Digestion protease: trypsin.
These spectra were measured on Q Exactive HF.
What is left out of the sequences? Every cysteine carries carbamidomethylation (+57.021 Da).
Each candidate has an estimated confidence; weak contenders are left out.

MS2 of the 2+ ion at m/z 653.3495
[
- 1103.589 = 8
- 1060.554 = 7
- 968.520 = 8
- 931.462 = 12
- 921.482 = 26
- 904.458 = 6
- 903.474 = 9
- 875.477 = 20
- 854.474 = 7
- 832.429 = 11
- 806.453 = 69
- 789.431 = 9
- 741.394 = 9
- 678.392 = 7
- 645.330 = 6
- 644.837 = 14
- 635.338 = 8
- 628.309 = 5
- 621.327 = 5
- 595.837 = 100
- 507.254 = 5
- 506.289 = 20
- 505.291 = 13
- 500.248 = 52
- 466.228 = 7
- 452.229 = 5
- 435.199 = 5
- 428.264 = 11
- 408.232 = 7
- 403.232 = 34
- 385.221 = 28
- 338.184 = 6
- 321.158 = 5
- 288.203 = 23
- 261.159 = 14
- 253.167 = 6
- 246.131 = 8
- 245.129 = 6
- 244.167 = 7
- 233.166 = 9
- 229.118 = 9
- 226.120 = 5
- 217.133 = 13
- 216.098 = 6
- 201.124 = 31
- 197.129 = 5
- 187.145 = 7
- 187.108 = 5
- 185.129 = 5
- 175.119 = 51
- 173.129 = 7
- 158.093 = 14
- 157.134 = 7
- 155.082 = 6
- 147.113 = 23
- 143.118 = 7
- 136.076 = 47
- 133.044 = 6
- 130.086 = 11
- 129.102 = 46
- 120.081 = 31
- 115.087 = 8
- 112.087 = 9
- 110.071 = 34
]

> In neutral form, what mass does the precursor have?
That works out to 1304.684 Da: (m/z − 1.00728) × 2.

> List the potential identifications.
DLRN[Deamidated]QLLNYR
ID confidence: 0.99
Other possibilities: none found

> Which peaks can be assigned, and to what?
- immonium R-NH3, 112.09
- immonium Y, 136.08
- y1-NH3, 158.09
- y1, 175.12
- a2, 201.12
- b2, 229.12
- y2-NH3, 321.16
- y2, 338.18
- b3, 385.22
- y3-NH3, 435.20
- y3, 452.23
- b4, 500.25
- y9(2+), 595.84
- b5, 628.31
- precursor-NH3(2+), 644.84
- y5, 678.39
- b6, 741.39
- y6-NH3, 789.43
- y6, 806.45
- b7, 854.47
- y7-NH3, 904.46
- y7, 921.48
- b8, 968.52
- y8-NH3, 1060.55

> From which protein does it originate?
Laminin subunit alpha-3 (LAMA3, Q16787), residues 1869 to 1878.

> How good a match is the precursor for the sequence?
That is an error of +0.6 ppm, since the calculated m/z is 653.3491.